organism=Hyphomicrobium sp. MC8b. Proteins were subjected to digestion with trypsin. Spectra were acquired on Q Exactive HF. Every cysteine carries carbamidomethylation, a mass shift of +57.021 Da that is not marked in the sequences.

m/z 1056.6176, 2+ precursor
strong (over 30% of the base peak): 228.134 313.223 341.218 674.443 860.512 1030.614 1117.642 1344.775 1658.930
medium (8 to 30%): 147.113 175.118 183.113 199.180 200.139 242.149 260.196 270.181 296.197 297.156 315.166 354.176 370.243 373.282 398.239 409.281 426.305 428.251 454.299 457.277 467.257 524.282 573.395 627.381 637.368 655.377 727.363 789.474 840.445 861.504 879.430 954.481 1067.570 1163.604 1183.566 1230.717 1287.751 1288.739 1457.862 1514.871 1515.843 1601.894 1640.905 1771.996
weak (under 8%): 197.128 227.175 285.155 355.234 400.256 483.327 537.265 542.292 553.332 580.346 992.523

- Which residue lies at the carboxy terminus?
  Lysine, symbol K.

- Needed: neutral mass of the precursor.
  The neutral mass is 2111.221 Da, from (m/z − 1.00728) × 2.

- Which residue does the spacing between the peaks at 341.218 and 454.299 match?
  The interval measures 113.081 and matches leucine or isoleucine (L/I), residue mass 113.084.

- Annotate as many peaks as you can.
  147.113 = y1 +K, 260.196 = y2 +L, 373.282 = y3 +L, 573.395 = y5 +SI, 674.443 = y6 +T, 789.474 = y7 +D, 860.512 = y8 +A, 1030.614 = y10 +GI, 1117.642 = y11 +S, 1230.717 = y12 +L, 1287.751 = y13 +G, 1344.775 = y14 +G, 1457.862 = y15 +I, 1514.871 = y16 +G, 1601.894 = y17 +S, 1658.930 = y18 +G, 1771.996 = y19 +I, 228.134 = b3 +AGV, 341.218 = b4 +L, 454.299 = b5 +I, 655.377 = b8 +GSG, 1640.905 = y18-H2O, 580.346 = b7-H2O, 637.368 = b8-H2O, 200.139 = a3, 313.223 = a4, 426.305 = a5, 627.381 = a8, 199.180 = internal LI-CO, 227.175 = internal LI, 242.149 = internal GIA, 270.181 = internal GVL, 285.155 = internal GIGG, 315.166 = internal IGSG

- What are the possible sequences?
  AGVLIGSGIGGLSGIADTSILLK
Chance of being right: 0.99

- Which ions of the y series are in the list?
  y1, y2, y3, y5, y6, y7, y8, y10, y11, y12, y13, y14, y15, y16, y17, y18 and y19.

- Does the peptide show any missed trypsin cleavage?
  None were missed.